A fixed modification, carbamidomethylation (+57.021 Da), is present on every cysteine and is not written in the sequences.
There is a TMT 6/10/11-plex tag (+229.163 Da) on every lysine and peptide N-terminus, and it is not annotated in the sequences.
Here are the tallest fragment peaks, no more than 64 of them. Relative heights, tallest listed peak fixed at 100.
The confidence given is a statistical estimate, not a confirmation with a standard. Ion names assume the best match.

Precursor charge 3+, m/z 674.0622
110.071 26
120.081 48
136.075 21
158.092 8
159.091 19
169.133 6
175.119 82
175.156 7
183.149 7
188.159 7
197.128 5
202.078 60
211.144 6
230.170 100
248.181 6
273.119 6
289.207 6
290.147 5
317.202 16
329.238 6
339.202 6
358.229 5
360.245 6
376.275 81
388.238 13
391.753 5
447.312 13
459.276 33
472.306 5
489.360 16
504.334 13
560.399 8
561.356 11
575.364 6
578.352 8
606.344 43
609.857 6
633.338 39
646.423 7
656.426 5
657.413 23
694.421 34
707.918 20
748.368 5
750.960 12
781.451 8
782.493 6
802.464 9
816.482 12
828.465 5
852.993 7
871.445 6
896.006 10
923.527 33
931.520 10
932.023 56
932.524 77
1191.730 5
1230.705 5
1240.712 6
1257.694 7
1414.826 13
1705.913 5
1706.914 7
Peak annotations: 120.081 [imm(F)], 158.092 [y1-NH3], 175.119 [y1], 230.170 [cleaved tag], 273.119 [y2-NH3], 289.207 [a1], 290.147 [y2], 317.202 [b1], 360.245 [a2], 388.238 [b2], 459.276 [b3], 578.352 [a4], 606.344 [b4], 609.857 [y8++], 633.338 [y5], 694.421 [b9++], 707.918 [y10++], 748.368 [y6], 750.960 [b10++], 781.451 [y11++], 782.493 [PVIKD internal], 802.464 [b6], 816.482 [b11++], 923.527 [b13++], 1414.826 [y10]
Top hit: SAAFPVIKDLMVDR (very high)
Modified residues: only the fixed ones; Molecular formula: C86[13C]8H156N20[15N]2O24S; Monoisotopic mass: 2019.1593 Da; Mass error: +2.7 ppm; Matched intensity: 49%; Precursor neutral mass: 2019.165 Da

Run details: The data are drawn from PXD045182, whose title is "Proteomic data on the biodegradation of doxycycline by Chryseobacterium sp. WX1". The sample material stems from Chryseobacterium sp. P567. The sample was digested using trypsin. Fragmentation was carried out by HCD, with Orbitrap Exploris 480 as the instrument.